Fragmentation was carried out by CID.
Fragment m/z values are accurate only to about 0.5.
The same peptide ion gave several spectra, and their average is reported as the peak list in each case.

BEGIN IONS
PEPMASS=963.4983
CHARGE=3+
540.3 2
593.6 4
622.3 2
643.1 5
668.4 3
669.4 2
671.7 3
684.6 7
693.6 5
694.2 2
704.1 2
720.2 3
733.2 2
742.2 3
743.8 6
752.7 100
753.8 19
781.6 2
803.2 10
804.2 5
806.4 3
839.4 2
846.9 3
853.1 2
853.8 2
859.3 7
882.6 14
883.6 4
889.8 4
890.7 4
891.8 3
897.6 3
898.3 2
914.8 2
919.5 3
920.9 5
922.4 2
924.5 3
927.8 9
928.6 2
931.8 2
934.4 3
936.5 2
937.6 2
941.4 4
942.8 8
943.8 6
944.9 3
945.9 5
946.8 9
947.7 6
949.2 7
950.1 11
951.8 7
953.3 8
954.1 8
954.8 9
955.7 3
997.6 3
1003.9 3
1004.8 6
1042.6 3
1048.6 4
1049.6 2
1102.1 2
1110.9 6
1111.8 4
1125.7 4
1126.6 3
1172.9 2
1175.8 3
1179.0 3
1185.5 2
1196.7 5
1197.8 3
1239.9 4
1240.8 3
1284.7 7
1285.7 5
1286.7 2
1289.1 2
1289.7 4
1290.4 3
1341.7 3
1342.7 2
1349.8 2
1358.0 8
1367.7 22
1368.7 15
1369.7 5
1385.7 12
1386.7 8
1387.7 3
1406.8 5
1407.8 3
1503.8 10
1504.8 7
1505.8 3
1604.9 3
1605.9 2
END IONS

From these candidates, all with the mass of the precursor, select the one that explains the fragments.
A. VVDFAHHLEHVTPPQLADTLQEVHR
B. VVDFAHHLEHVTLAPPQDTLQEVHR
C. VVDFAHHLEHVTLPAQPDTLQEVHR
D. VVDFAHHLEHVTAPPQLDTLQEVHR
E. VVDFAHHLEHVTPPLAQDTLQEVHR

Choose E, VVDFAHHLEHVTPPLAQDTLQEVHR. A count of matched b and y ions gives 30 for A, 28 for B, 28 for C, 28 for D and 33 for E.

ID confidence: 99%
Fragment ions: y4 (540.3), y5 +Q (668.4), y8 +DTL (997.6), y9 +Q (1125.7), y10 +A (1196.7), y12 +PL (1406.8), y13 +P (1503.8), y13++ (752.7), y14 +T (1604.9), y14++ (803.2), b7 (806.4), b8 +L (919.5), b9 +E (1048.6), b10 +H (1185.5), b11 +V (1284.7), b12 +T (1385.7), b17++ (946.8), b12-H2O (1367.7), y7 or b16++ (882.6), b9 isotope (1049.6), y9 isotope (1126.6), y10 isotope (1197.8), b11 isotope (1285.7), b12-H2O isotope (1368.7), b12 isotope (1386.7), y12 isotope (1407.8), y13 isotope (1504.8), y14 isotope (1605.9)